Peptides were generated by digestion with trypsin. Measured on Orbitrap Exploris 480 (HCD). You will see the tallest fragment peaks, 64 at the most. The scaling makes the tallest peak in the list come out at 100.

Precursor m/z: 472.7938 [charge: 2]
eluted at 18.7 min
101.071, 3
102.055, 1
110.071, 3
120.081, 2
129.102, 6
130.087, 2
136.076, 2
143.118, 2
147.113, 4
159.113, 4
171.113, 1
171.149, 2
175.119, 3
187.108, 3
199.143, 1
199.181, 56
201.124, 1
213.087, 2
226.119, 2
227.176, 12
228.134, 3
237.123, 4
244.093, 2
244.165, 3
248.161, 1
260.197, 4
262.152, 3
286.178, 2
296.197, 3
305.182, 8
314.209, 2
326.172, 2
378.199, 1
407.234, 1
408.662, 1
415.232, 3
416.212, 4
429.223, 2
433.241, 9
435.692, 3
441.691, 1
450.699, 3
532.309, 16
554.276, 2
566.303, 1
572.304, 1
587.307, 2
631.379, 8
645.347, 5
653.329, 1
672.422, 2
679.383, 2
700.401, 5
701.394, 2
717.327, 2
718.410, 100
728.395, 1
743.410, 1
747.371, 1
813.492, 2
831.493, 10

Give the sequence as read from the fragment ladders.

The precursor sits at m/z 472.7938 with charge 2+, so the neutral mass is 943.573 Da.

y ladder, starting at 19.018 for water plus a proton, read from the C-terminus:
y1 147.113: +128.095 = K
y2 248.161: +101.048 = T
y3 305.182: +57.021 = G
y4 433.241: +128.059 = Q
y5 532.309: +99.068 = V
y6 631.379: +99.070 = V
y7 718.410: +87.031 = S
y8 831.493: +113.083 = L/I
The last y ion falls 113.09 short of MH+, which corresponds to L/I

b series, N-terminal residue first, counted from a proton (1.007):
b2 227.176: +226.169 = perhaps L/I + L/I
b3 314.209: +87.033 = S

LISVVQGTK is the matched peptide, and its calculated mass is 943.570 Da. Caveat: nothing in these steps tells L from I.

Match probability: 99%
Peak labels: Q immonium = 101.071, y1-H2O = 129.102, y1-NH3 = 130.087, y1 = 147.113, int(SV-CO) = 159.113, int(VV-CO) = 171.149, int(SV) = 187.108, int(VV) = 199.143, a2 = 199.181, int(IS) = 201.124, b2 = 227.176, int(VQ) = 228.134, y2 = 248.161, int(SVV) = 286.178, b3-H2O = 296.197, y3 = 305.182, b3 = 314.209, y4-H2O = 415.232, y4-NH3 = 416.212, y4 = 433.241, y5 = 532.309, y6 = 631.379, y7-H2O = 700.401, y7 = 718.410, y8 = 831.493